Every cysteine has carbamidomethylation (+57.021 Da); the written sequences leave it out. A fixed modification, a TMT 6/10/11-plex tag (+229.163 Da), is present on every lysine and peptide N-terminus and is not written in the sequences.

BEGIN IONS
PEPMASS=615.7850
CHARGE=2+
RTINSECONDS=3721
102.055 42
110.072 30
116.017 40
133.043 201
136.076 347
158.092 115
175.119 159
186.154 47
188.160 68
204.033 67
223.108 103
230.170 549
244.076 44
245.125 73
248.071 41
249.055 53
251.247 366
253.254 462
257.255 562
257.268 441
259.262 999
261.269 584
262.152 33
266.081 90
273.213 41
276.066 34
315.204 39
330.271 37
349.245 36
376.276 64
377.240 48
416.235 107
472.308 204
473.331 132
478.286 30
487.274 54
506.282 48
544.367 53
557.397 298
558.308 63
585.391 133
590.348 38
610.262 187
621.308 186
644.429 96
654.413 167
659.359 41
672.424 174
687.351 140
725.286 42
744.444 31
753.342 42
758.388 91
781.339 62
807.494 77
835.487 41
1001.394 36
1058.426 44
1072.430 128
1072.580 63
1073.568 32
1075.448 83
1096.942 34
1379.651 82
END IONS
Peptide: FEDCTSSR
Est. probability: 0.90
Also possible: none close
Calculated mass: 1229.5549 Da
Mass error: +0.4 ppm
Bond coverage: 6 of 7
Taxon: Mytilus galloprovincialis
Neutral mass: 1229.555 Da
Stretches of unproven order: T5-S6
Ion assignments:
tag ion: 230.17
immonium C(cam): 133.04
y5: 610.26
b3: 621.31
y1: 175.12
y1-NH3: 158.09
y2-NH3: 245.13
b4: 781.34
b1: 377.24
b2: 506.28
y6: 725.29
a4: 753.34
immonium E: 102.06
a1: 349.25
y2: 262.15
a2: 478.29

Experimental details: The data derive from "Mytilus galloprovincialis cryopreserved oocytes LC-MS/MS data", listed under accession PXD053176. Species of origin: Mytilus galloprovincialis. Experimental condition: material: oocytes; multiplexed conditions: seawater control, DMSO 1.5 M, ethylene glycol 1.5 M, each cryoprotectant with flash freezing or monitored slow freezing; fraction: 2. The proteins were cleaved with trypsin. The instrument was LTQ Orbitrap Elite.